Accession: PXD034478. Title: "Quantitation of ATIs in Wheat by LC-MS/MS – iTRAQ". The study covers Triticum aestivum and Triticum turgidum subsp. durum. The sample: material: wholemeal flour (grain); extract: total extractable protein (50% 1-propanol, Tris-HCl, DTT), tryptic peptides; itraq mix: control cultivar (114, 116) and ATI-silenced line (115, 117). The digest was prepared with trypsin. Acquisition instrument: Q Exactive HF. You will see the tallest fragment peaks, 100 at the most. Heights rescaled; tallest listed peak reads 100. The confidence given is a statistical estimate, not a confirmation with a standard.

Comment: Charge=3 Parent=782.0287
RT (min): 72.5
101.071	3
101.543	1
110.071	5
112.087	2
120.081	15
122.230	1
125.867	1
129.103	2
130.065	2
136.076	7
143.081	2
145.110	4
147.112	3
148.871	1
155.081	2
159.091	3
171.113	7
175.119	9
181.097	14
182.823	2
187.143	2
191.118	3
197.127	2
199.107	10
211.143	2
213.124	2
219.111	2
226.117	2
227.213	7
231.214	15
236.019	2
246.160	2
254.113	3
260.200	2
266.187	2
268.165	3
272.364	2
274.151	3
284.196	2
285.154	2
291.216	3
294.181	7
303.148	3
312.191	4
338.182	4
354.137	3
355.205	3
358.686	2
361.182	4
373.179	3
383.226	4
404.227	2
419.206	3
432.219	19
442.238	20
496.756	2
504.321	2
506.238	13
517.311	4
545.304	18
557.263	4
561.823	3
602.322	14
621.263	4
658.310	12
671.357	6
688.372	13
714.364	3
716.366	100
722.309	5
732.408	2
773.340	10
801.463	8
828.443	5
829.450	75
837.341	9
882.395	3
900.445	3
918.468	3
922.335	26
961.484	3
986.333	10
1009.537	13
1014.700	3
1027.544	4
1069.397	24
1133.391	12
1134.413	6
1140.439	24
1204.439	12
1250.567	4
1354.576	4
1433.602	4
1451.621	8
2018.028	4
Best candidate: [+144.1021]-ESALGNIPTIAFC[+45.9877]DTDSPM[+15.9949]R
Certainty: high
Modifications: an iTRAQ 4-plex tag on the N-terminus, methylthio (MMTS) blocking on C13 and oxidation on M19 | Calculated mass: 2343.0667 Da | Explained intensity: 77% | Bonds covered: 17 of 19 | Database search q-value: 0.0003 | Neutral mass: 2343.064 Da | Stretches of unproven order: P8-T9, P18-M19
Fragment ions: 112.087 is immonium R-17, 120.081 is immonium F, 145.110 is whole tag, 171.113 is internal LG, 175.119 is y1, 181.097 is internal PT-18, 191.118 is internal AF-28, 199.107 is internal PT, 211.143 is internal IP, 219.111 is internal AF, 274.151 is b1, 285.154 is internal LGN, 294.181 is internal IPT-18, 312.191 is internal IPT, 355.205 is y3-64, 361.182 is b2, 383.226 is internal PTIA, 404.227 is a3, 419.206 is y3, 432.219 is b3, 442.238 is y4-64, 506.238 is y4, 517.311 is a4, 545.304 is b4, 557.263 is y5-64, 602.322 is b5, 621.263 is y5, 658.310 is y6-64, 688.372 is a6, 716.366 is b6, 722.309 is y6, 773.340 is y7-64, 829.450 is b7, 837.341 is y7, 922.335 is y8-64, 986.333 is y8, 1009.537 is b9-18, 1027.544 is b9, 1069.397 is y9-64, 1133.391 is y9, 1140.439 is y10-64, 1204.439 is y10, 1354.576 is y12-64, 1451.621 is y13-64